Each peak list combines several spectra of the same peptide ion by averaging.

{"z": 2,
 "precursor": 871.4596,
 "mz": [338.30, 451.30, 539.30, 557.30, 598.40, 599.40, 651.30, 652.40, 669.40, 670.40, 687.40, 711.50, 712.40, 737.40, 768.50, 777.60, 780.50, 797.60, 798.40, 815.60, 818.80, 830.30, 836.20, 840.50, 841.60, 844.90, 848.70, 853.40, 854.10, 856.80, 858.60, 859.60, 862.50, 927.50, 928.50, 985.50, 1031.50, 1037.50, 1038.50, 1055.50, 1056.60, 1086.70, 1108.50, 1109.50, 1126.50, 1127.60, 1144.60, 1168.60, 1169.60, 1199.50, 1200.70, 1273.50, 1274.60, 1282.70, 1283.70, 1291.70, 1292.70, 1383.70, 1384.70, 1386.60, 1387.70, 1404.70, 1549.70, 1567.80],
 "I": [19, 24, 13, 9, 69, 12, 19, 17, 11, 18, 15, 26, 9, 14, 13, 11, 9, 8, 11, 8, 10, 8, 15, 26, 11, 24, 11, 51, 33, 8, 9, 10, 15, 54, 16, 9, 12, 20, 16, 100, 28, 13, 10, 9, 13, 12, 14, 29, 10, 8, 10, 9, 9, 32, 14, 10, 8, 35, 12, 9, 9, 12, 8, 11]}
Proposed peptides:
#1 STGLTNIQSEIFLYR: 0.99
Mods: none
Elemental formula: C78H124N20O25
Calculated mass: 1740.9046 Da
Share of listed intensity explained: 63%
Bond coverage: 12 of 14
Source protein: Endoplasmic reticulum transmembrane helix translocase (cta4, O14072)
Protein positions: 162-176
Species: Schizosaccharomyces pombe
Order not shown by the fragments: S1-T2, G3-L4
Peak identities: y(2) 338.30, y(3) 451.30, b(6)-NH3 557.30, y(4) 598.40, y(4) iso1 599.40, b(7)-H2O 669.40, b(7)-NH3 670.40, b(7) 687.40, y(5) 711.50, y(5) iso1 712.40, y(13)^2 777.60, b(8)-NH3 798.40, b(8) 815.60, y(6) 840.50, y(6) iso1 841.60, prec-H2O^2 862.50, y(7) 927.50, y(7) iso1 928.50, b(10) 1031.50, y(8) 1055.50, y(8) iso1 1056.60, b(11) 1144.60, y(9) 1168.60, y(9) iso1 1169.60, b(12)-NH3 1274.60, y(10) 1282.70, y(10) iso1 1283.70, b(12) 1291.70, b(12) iso1 1292.70, y(11) 1383.70, y(11) iso1 1384.70, b(13)-NH3 1387.70, b(13) 1404.70, b(14) 1567.80

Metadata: The sample analysed here came from Schizosaccharomyces pombe. For these spectra the fragmentation method was CID. Fragment tolerance: 0.5 m/z.